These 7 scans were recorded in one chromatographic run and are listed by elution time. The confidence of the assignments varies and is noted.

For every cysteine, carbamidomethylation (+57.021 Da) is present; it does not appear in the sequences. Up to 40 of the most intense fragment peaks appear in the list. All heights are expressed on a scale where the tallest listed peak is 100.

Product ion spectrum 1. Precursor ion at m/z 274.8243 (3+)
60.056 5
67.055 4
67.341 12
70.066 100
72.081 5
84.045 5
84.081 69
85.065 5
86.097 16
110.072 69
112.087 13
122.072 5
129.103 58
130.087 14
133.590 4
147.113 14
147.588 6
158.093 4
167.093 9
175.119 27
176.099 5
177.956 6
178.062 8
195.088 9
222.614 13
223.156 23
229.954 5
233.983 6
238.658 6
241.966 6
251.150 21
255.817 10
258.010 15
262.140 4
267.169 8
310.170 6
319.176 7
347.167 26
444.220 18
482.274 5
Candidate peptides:
* GHRPLDK	0.75
* HLKPGDR	0.10
The fragments do not clearly separate these candidates.
Assigned peaks (best match):
70.066	Imm-P
84.081	Imm-K-NH3
86.097	Imm-L/I
110.072	Imm-H
112.087	Imm-R-NH3
129.103	y1-H2O
130.087	y1-NH3
147.113	y1
167.093	a2
176.099	b3++
195.088	b2
255.817	y6+++
262.140	y2
482.274	RPLD internal

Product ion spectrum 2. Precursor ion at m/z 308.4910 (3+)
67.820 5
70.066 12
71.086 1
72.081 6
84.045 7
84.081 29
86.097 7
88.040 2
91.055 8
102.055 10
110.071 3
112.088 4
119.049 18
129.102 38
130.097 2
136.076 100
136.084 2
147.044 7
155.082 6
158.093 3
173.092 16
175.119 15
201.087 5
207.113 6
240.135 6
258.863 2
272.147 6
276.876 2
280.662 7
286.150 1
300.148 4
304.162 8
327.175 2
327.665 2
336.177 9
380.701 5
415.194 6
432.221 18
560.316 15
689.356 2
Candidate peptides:
* YAEKQER	0.99
Assigned peaks:
84.045	Imm-E-H2O
84.081	Imm-K-NH3
102.055	Imm-E
112.088	Imm-R-NH3
136.076	Imm-Y
158.093	y1-NH3
173.092	AE-CO internal
175.119	y1
201.087	AE internal
207.113	a2
272.147	y4-NH3++
280.662	y4++
286.150	y2-H2O
304.162	y2
336.177	y5-H2O++
380.701	y6++
415.194	y3-NH3
432.221	y3
560.316	y4
689.356	y5

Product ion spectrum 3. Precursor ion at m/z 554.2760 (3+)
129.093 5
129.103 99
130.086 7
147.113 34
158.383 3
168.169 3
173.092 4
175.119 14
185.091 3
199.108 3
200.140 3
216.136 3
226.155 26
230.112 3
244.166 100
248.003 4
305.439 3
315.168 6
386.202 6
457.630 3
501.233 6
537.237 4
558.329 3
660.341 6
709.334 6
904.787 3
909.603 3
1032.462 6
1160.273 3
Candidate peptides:
* KSNSTAAQEDAKADPK	0.90
Assigned peaks:
129.103	y1-H2O
130.086	y1-NH3
147.113	y1
173.092	TA internal
199.108	b2-NH3
200.140	AK internal
216.136	b2
226.155	y2-H2O
244.166	y2
315.168	DAK internal
386.202	DAKA internal
501.233	b5-NH3
558.329	y5
660.341	b7
709.334	b14++
1032.462	b10

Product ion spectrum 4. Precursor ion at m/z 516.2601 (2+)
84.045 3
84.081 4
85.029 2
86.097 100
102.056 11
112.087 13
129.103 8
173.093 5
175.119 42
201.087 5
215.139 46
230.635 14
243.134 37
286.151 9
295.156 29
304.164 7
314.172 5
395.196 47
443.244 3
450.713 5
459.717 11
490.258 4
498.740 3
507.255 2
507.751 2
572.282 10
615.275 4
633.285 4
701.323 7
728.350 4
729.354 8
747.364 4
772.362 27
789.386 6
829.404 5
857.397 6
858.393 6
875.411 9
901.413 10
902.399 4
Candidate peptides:
* LEAEERER	0.99
Assigned peaks:
84.045	Imm-E-H2O
86.097	Imm-L/I
102.056	Imm-E
112.087	Imm-R-NH3
173.093	EA-CO internal
175.119	y1
201.087	EA internal
215.139	a2
243.134	b2
286.151	y2-H2O
295.156	y4++
304.164	y2
314.172	b3
395.196	y6++
450.713	y7-H2O++
459.717	y7++
507.255	precursor-H2O++
507.751	precursor-NH3++
572.282	y4-NH3
701.323	y5-NH3
772.362	y6-NH3
789.386	y6
829.404	a7
857.397	b7
858.393	b7 isotope

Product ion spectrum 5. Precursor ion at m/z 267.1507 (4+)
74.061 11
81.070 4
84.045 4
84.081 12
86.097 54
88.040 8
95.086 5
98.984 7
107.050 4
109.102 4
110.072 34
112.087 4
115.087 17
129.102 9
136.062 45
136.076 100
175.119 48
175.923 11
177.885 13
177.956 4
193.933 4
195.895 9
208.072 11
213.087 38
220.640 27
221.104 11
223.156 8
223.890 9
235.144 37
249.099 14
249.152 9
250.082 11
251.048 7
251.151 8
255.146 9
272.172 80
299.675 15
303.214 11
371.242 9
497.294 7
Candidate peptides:
* AAPDITGHKR	0.99
Assigned peaks:
74.061	Imm-T
84.081	Imm-K-NH3
86.097	Imm-L/I
88.040	Imm-D
110.072	Imm-H
112.087	Imm-R-NH3
115.087	a2
175.119	y1
220.640	y3++
249.152	y4++
299.675	y5++
303.214	y2
497.294	y4

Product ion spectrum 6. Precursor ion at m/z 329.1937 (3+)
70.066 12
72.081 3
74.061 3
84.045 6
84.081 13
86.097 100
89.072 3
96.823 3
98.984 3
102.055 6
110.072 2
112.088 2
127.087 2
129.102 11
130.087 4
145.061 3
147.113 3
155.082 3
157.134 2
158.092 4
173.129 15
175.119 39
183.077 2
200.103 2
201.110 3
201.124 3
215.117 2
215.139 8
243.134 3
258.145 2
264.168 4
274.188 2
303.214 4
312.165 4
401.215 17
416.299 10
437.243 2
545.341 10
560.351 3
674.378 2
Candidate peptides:
* TLTGVLPER	0.70
Assigned peaks:
70.066	Imm-P
72.081	Imm-V
74.061	a1
84.045	Imm-E-H2O
86.097	Imm-L/I
102.055	Imm-E
112.088	Imm-R-NH3
158.092	y1-NH3
175.119	y1
201.110	y3++
215.139	b2
258.145	TGV internal
401.215	y3

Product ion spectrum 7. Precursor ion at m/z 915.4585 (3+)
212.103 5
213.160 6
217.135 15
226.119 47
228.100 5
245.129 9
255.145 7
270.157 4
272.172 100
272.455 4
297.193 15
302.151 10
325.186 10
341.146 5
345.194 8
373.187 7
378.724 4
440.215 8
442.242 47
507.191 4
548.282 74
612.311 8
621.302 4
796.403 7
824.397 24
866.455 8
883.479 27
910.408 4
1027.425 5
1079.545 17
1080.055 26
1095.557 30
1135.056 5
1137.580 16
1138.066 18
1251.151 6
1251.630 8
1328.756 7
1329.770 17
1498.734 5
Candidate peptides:
* FPGAVDGATYILVMVDPDAPSRAEPR	0.90
Assigned peaks:
213.160	LV internal
217.135	a2
226.119	PGA internal
245.129	b2
255.145	y2-NH3
272.172	y2
302.151	b3
325.186	PGAV internal
345.194	a4
373.187	b4
440.215	PGAVD internal
442.242	y8++
548.282	y10++
866.455	y8-NH3
883.479	y8
1079.545	y20++
1080.055	y20++ isotope
1095.557	y10

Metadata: The sample derives from Homo sapiens. Experimental condition: material: prostate tissue; clinical group: benign prostatic hyperplasia. Protein cleavage by trypsin. Acquired on Q Exactive with HCD.